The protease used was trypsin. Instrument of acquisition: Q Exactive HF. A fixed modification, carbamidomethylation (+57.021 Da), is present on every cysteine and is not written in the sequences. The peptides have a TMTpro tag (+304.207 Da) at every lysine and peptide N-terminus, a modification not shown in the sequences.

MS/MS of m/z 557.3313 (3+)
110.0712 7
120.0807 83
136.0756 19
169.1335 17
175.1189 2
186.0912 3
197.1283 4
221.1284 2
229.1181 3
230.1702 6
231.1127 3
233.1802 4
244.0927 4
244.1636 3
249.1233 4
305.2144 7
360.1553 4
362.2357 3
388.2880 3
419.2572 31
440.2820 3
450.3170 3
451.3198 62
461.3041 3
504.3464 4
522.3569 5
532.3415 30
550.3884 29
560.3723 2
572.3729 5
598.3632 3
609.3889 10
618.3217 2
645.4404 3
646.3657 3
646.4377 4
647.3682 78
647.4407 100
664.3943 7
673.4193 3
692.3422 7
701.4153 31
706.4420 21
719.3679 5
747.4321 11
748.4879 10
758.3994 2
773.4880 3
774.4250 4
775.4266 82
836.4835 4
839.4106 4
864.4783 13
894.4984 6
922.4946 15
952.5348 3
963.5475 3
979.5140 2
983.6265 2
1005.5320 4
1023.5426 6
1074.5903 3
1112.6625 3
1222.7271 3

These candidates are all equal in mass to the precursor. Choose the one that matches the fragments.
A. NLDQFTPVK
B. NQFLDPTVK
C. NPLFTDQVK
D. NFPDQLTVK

Answer: A
Matched b and y ions: 10 for A, 5 for B, 3 for C and 3 for D.

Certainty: 99%
Explained peaks: Imm-F = 120.0807, PV-CO internal = 169.1335, PV internal = 197.1283, FT-CO internal = 221.1284, LD internal = 229.1181, FT-H2O internal = 231.1127, DQ internal = 244.0927, FT internal = 249.1233, intact tag = 305.2144, b1 = 419.2572, y1 = 451.3198, a2 = 504.3464, b2 = 532.3415, y2 = 550.3884, b3 = 647.3682, y3 = 647.4407, a4 = 747.4321, y4 = 748.4879, b4-NH3 = 758.3994, b4 = 775.4266, a5 = 894.4984, b5 = 922.4946, b6-H2O = 1005.5320, b6 = 1023.5426